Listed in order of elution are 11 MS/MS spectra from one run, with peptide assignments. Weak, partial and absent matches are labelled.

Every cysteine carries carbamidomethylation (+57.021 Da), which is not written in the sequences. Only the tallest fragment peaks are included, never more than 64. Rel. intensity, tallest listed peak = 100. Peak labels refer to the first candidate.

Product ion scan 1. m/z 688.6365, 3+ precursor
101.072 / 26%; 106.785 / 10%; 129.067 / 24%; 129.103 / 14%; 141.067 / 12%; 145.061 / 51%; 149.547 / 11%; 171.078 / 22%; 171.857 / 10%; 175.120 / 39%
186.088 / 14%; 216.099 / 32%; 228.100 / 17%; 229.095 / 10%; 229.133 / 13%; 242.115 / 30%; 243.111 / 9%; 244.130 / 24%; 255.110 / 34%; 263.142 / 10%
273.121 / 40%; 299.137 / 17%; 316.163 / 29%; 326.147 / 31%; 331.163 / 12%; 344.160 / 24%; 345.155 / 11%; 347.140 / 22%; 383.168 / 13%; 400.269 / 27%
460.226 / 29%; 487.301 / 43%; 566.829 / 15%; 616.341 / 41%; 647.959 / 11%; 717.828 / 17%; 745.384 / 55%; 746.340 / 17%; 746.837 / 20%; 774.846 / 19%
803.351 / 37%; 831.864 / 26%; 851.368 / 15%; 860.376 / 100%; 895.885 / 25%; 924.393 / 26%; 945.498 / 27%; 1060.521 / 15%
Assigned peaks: y(1) +R 175.120; y(3) +PK 400.269; y(4) +S 487.301; y(5) +E 616.341; y(6) +E 745.384; y(8) +SI 945.498; y(9) +D 1060.521; y(13)++ 717.828; y(14)++ +G 746.340; y(15)++ +G 774.846; y(16)++ +G 803.351; y(17)++ +G 831.864; y(18)++ +G 860.376; y(19)++ +A 895.885; y(20)++ +G 924.393; b(2) +SG 145.061; b(3) +A 216.099; b(4) +G 273.121; b(5) +A 344.160; y(18)-H2O++ 851.368; b(4)-H2O 255.110; b(5)-H2O 326.147; b(6)-H2O 383.168; a(5) 316.163; int. GA-CO 101.072; int. GA 129.067; int. GAG 186.088; int. GGGG 229.095; int. GAGG 243.111; y(14)++ M+1 746.837
Ranking:
- SGAGAGGGGGGSDDDSIEESPKR at M+1	0.99

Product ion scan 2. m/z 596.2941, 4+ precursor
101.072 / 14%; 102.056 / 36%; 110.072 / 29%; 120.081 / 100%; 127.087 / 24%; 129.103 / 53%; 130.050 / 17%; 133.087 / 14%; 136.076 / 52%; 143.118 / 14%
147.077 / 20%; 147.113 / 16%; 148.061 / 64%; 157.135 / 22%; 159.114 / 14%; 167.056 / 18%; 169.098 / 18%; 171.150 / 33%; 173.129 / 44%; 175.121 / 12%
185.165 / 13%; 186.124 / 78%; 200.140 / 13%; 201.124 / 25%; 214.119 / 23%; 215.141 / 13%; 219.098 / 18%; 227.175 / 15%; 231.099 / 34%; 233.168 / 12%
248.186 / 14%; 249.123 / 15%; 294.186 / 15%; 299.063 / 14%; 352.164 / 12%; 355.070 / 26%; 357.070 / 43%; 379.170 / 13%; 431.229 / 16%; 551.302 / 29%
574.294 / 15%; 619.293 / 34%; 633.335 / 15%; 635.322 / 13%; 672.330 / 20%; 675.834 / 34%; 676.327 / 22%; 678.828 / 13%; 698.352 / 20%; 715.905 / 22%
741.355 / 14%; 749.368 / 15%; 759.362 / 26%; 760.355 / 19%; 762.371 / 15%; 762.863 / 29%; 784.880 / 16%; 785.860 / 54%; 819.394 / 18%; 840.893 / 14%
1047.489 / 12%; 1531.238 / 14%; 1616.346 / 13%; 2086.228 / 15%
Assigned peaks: y(1) +K 147.113; y(5) 633.335; y(6) +E 762.371; y(7) +G 819.394; y(9) +EV 1047.489; b(2) +SL 201.124; b(6) 672.330; b(7) +S 759.362; y(1)-H2O 129.103; b(7)-H2O 741.355; a(2) 173.129; Imm-E 102.056; Imm-F 120.081
Ranking:
- SLREGESVEFTVEVGEDNRTK at M+1	0.90

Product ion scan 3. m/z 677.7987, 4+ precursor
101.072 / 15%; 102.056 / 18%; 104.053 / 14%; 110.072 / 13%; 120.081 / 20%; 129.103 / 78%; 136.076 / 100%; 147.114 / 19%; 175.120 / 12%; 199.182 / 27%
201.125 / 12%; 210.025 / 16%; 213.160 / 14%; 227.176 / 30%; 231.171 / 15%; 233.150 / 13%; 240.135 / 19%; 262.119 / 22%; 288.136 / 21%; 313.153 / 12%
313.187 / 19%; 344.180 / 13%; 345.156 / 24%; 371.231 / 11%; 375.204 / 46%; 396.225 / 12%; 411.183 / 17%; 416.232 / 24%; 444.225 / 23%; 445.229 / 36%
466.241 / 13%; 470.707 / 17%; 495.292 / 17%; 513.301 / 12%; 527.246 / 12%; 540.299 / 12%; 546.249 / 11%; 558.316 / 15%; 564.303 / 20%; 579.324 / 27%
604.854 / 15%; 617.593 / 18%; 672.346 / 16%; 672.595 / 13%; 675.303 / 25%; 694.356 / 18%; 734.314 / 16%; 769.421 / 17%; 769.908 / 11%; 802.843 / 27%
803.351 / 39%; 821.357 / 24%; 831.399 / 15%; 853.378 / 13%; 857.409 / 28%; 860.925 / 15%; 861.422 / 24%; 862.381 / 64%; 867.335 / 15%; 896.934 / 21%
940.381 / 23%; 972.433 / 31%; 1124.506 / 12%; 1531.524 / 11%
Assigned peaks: y(1) +R 175.120; y(3) +QY 466.241; y(4) +L 579.324; y(5) +D 694.356; y(6) +Y 857.409; y(7) +D 972.433; y(13)++ 862.381; y(17)++ 1124.506; b(7) 821.357; b(7)++ 411.183; b(12)++ 734.314; b(13)++ +H 802.843; b(15)+++ +MD 617.593; y(13)-H2O++ 853.378; b(7)-H2O 803.351; Imm-Q 101.072; Imm-M 104.053; Imm-H 110.072; Imm-Y 136.076
Ranking:
- DMRGPYTYPDRDHMDYDLQYR at M+1	0.99

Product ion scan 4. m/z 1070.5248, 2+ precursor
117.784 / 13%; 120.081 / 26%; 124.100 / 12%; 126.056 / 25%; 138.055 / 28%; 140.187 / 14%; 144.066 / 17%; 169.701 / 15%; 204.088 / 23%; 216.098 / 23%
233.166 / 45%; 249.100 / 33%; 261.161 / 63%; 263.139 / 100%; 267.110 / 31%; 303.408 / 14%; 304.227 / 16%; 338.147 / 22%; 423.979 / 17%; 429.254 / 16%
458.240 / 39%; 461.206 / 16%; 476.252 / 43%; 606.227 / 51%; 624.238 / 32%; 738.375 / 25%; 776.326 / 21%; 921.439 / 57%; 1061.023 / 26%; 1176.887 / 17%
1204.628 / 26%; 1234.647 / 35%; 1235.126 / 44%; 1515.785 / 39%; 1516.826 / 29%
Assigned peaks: y(10) 921.439; y(13) +ALV 1204.628; b(2) +EH 267.110; b(3) +A 338.147; b(6) +GND 624.238; b(2)-H2O 249.100; b(6)-H2O 606.227; p-H2O++ 1061.023; int. GGT 216.098
Ranking:
- EHAGNDPTIALVGGTGASGWTK at M+1	0.60
- something else	0.40

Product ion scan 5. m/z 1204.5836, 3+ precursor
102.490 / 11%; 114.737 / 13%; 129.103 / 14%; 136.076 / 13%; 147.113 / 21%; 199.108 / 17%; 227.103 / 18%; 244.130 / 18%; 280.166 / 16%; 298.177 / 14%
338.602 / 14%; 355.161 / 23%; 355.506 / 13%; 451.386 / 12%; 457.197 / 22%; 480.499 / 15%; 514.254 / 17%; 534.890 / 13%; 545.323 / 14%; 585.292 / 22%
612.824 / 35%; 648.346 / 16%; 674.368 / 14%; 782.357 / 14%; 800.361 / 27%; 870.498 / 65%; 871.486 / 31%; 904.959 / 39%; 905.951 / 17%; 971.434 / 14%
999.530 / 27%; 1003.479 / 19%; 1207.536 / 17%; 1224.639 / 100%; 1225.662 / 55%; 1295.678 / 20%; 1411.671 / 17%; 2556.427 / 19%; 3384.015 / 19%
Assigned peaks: y(1) +K 147.113; y(5) 545.323; y(6) +E 674.368; y(8) +PV 870.498; y(9) +E 999.530; y(11) +PQ 1224.639; y(11)++ 612.824; y(12) +A 1295.678; y(12)++ 648.346; y(17)++ 904.959; b(4) 457.197; b(7) +TEI 800.361; b(9) +GN 971.434; y(1)-H2O 129.103; b(7)-H2O 782.357; int. PT 199.108; int. EP 227.103; int. PTV-H2O 280.166; int. PTV 298.177; int. PQE 355.161
Ranking:
- TEPETEIGNGASATIDSQPTVTDAPQEPVEAEVVK at M+2	0.85
- something else	0.15

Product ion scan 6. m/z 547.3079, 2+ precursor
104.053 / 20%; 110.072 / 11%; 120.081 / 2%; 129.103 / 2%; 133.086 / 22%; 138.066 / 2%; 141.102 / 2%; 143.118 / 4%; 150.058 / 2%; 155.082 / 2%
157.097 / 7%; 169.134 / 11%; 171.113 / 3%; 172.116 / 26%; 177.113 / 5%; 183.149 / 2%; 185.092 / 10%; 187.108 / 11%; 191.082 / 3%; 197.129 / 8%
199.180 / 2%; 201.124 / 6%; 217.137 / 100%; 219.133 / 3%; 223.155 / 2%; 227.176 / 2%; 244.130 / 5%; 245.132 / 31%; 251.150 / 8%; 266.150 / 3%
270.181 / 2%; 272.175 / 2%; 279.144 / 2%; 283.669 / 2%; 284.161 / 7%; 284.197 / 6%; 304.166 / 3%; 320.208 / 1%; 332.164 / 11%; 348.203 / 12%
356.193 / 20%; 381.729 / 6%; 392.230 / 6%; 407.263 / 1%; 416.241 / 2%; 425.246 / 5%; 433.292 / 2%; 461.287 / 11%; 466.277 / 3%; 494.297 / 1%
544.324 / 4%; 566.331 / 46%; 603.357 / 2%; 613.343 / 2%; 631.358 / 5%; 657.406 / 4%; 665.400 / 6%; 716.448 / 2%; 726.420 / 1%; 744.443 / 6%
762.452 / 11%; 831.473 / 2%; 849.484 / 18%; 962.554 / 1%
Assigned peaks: y(2) +LS 219.133; y(3) +H 356.193; y(5) +PI 566.331; y(5)++ 283.669; y(6) +V 665.400; y(7) +P 762.452; y(7)++ 381.729; y(8) +S 849.484; y(8)++ 425.246; b(2) +MI 245.132; b(3) +S 332.164; y(2)-H2O 201.124; y(7)-H2O 744.443; y(8)-H2O 831.473; y(8)-H2O++ 416.241; a(2) 217.137; a(3) 304.166; int. SP-CO 157.097; int. PV-CO 169.134; int. SP 185.092; int. PV 197.129; int. IH-CO 223.155; int. IH 251.150; int. SPV-H2O 266.150; int. SPV 284.161; int. PIH 348.203; int. PVPI 407.263; int. PIHL 461.287; int. PVPIH 544.324; int. PVPIHL 657.406; Imm-M 104.053; Imm-H 110.072
Ranking:
- MISPVPIHLS	0.99

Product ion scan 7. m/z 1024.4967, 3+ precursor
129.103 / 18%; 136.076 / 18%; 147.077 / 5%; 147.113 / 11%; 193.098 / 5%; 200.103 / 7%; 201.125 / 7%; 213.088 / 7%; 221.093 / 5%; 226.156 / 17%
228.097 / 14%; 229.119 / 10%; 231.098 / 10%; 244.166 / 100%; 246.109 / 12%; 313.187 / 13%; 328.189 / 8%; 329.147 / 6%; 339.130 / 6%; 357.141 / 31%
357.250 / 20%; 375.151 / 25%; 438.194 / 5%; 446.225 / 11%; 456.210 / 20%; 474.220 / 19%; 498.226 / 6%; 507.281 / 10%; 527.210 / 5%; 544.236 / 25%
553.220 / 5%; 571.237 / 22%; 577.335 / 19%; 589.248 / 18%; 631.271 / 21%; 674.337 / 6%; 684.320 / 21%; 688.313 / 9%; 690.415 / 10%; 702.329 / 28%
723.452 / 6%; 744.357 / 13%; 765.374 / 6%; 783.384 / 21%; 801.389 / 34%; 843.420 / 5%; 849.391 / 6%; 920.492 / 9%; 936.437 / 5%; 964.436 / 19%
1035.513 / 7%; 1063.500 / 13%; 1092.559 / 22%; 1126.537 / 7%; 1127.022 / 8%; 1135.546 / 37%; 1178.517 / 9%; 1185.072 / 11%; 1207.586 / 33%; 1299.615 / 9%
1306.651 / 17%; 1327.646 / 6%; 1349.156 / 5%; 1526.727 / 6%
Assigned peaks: y(1) +K 147.113; y(2) +P 244.166; y(3) +I 357.250; y(5) +GY 577.335; y(6) +I 690.415; y(10) 1092.559; y(11) +D 1207.586; y(12) +V 1306.651; y(14) +GY 1526.727; y(21)++ 1135.546; y(22)++ +V 1185.072; b(3) +SGT 246.109; b(4) +E 375.151; b(5) +V 474.220; b(6) +D 589.248; b(7) +I 702.329; y(1)-H2O 129.103; y(2)-H2O 226.156; y(21)-H2O++ 1126.537; y(21)-NH3++ 1127.022; b(3)-H2O 228.097; b(4)-H2O 357.141; b(5)-H2O 456.210; b(6)-H2O 571.237; b(7)-H2O 684.320; b(8)-H2O 783.384; a(5) 446.225; a(7) 674.337; int. GY-CO 193.098; int. EV-CO 201.125; int. TE-H2O 213.088; int. GY 221.093; int. EV 229.119; int. TE 231.098; int. PSK 313.187; int. VDI 328.189; Imm-Y 136.076
Ranking:
- SGTEVDIVPSKNSTEGYVDGDTEIGYIPK at M+1	0.99

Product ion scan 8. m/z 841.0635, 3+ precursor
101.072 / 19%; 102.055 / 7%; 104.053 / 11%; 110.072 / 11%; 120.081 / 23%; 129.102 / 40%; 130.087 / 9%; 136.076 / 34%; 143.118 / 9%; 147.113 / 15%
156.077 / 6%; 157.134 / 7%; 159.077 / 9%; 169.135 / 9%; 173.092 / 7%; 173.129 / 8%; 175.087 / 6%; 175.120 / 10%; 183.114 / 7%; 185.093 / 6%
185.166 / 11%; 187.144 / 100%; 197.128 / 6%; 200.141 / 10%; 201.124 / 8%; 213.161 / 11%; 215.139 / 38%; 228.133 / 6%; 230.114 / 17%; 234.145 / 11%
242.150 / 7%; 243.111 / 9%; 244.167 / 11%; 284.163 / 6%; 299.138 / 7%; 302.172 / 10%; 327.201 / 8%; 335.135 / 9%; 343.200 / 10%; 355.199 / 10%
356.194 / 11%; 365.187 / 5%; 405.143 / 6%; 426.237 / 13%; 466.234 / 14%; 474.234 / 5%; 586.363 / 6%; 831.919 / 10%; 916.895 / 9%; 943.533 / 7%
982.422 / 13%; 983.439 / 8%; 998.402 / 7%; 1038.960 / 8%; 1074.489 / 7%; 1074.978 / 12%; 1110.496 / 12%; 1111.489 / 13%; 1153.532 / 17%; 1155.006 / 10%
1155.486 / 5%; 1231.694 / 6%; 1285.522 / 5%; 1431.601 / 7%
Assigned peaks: y(1) +K 147.113; y(2) +S 234.145; y(3) +M 365.187; y(4) +T 466.234; y(13) 1431.601; y(17)++ 916.895; y(18)++ +M 982.422; y(19)++ +L 1038.960; y(20)++ +A 1074.489; y(22)++ +SA 1153.532; b(2) +TL 215.139; b(3) +S 302.172; y(1)-H2O 129.102; y(1)-NH3 130.087; b(2)-H2O 197.128; b(3)-H2O 284.163; b(4)-H2O 355.199; b(5)-H2O 426.237; a(2) 187.144; int. SA 159.077; int. LS-CO 173.129; int. LS-H2O 183.114; int. AK 200.141; int. LS 201.124; int. SAA 230.114; int. LSAA 343.200; int. MSDA 405.143; Imm-E 102.055; Imm-M 104.053; Imm-F 120.081
Ranking:
- TLSAALMSDAKFDGADMTEVTMSK at M+1	0.90

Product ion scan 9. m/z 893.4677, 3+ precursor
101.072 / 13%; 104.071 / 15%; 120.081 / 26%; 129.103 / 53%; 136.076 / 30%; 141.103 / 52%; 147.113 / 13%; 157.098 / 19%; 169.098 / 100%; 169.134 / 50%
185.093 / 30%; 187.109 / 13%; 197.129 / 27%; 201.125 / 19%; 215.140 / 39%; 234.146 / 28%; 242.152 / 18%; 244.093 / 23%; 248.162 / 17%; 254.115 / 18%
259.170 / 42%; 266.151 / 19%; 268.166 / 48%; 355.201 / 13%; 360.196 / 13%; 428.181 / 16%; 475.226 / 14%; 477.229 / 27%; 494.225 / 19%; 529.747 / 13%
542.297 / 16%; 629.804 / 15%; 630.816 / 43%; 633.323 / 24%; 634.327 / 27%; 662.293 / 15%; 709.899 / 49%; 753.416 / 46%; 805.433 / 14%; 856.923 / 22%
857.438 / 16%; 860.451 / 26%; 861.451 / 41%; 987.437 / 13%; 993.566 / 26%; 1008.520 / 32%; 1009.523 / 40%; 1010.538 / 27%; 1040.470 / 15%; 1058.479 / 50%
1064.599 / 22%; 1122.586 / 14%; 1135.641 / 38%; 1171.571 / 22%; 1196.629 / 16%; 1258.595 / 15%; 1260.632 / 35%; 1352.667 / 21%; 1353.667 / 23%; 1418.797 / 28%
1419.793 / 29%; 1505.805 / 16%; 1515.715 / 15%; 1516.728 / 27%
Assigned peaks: y(1) +K 147.113; y(2) +T 248.162; y(8) 993.566; y(9) +A 1064.599; y(10) +A 1135.641; y(13) +PSV 1418.797; y(13)++ 709.899; y(14) +S 1505.805; y(14)++ 753.416; y(20)++ 1010.538; b(2) +EN 244.093; b(5) +AKV 542.297; b(10) 987.437; b(10)++ 494.225; b(11) +A 1058.479; b(11)++ 529.747; b(12) +I 1171.571; b(13) +S 1258.595; b(13)++ 629.804; y(1)-H2O 129.103; b(11)-H2O 1040.470; int. GAI 242.152; int. PSVA 355.201; Imm-F 120.081; y(13) M+1 1419.793
Ranking:
- ENAKVDSADGAISPSVAAFDELLKTK at M+2	0.90

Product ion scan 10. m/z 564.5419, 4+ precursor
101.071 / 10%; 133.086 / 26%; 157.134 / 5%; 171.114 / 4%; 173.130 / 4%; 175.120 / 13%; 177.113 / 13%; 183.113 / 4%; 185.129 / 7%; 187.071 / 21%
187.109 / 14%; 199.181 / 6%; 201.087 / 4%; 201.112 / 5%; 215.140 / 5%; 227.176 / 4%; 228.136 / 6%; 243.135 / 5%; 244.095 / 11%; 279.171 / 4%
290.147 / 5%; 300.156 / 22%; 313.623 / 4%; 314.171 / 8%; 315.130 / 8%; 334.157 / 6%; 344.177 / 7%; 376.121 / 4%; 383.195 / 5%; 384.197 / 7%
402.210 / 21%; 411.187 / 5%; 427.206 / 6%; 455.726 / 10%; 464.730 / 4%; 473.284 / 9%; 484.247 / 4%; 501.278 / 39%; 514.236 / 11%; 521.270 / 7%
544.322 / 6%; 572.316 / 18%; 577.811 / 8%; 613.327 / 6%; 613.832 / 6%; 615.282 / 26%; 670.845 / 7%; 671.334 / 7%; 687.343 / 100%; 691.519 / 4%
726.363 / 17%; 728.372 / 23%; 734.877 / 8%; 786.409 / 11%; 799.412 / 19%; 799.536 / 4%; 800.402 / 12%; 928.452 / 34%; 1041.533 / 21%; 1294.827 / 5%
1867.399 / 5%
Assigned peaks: y(1) +R 175.120; y(2) +D 290.147; y(3) +H 427.206; y(4) +S 514.236; y(5) +T 615.282; y(6) +I 728.372; y(7) +A 799.412; y(8) +E 928.452; y(8)++ 464.730; y(9) +L 1041.533; y(9)++ 521.270; y(10)++ +L 577.811; y(11)++ +A 613.327; y(12)++ +D 670.845; y(13)++ +Q 734.877; b(4) 402.210; b(5) +V 501.278; b(6) +A 572.316; b(7) +D 687.343; b(7)++ 344.177; b(8) +V 786.409; y(8)-H2O++ 455.726; y(13)-NH3++ 726.363; b(4)-H2O 384.197; b(5)-NH3 484.247; a(5) 473.284; a(6) 544.322; int. AL-CO 157.134; int. VA 171.114; int. AL 185.129; int. AD 187.071; int. LL-CO 199.181; int. EA 201.087; int. IT 215.140; int. LL 227.176; int. VQ 228.136; int. LE 243.135; int. QD 244.095; int. DAL 300.156; int. LEA 314.171; int. QDA 315.130; Imm-Q 101.071; y(11)++ M+1 613.832
Ranking:
- RGSTVADVQDALLEAITSHDR at M+1	0.99

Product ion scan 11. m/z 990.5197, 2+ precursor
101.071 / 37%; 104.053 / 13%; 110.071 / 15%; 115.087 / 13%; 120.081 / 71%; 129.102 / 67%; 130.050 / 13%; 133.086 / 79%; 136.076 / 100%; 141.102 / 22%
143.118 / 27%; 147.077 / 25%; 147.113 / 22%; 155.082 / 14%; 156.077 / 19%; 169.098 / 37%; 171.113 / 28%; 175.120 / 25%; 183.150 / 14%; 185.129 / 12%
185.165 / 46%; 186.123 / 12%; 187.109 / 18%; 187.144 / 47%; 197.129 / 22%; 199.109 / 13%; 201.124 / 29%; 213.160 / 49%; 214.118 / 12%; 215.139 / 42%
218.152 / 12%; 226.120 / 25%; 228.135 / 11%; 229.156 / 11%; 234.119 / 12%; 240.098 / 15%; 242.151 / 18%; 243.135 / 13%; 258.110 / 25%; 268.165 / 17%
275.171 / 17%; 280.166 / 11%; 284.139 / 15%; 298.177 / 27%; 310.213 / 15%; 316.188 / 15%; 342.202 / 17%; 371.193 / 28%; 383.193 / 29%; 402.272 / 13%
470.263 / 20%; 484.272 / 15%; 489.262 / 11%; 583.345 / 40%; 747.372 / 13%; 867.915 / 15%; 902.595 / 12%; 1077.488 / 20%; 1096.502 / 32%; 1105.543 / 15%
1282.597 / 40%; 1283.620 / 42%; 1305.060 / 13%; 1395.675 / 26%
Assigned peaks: y(1) +K 147.113; y(2) +A 218.152; y(4) +AL 402.272; y(10) 1096.502; y(12) +SV 1282.597; y(13) +I 1395.675; b(2) +VL 213.160; b(3) +E 342.202; b(4) +Q 470.263; b(5) +L 583.345; y(1)-H2O 129.102; y(2)-NH3 201.124; a(2) 185.165; int. LEQ 371.193; Imm-Q 101.071; Imm-F 120.081
Ranking:
- VLEQLISVDFSDTEALAK at M+2	0.90

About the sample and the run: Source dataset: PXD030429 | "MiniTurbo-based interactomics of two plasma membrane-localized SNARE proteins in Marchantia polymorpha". Sample from Marchantia polymorpha. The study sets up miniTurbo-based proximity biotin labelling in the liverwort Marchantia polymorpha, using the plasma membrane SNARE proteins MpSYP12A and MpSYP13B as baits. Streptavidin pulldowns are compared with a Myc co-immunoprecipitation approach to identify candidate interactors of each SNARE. Streptavidin or Myc-Trap pulldown, on-bead trypsin digestion, stage-tip desalting; nanoLC C18 (EASY-nLC) coupled to Q Exactive (Plus), DDA Top10/Top15 HCD. Proteolysis: trypsin. MS2 spectra: HCD, acquired on Q Exactive.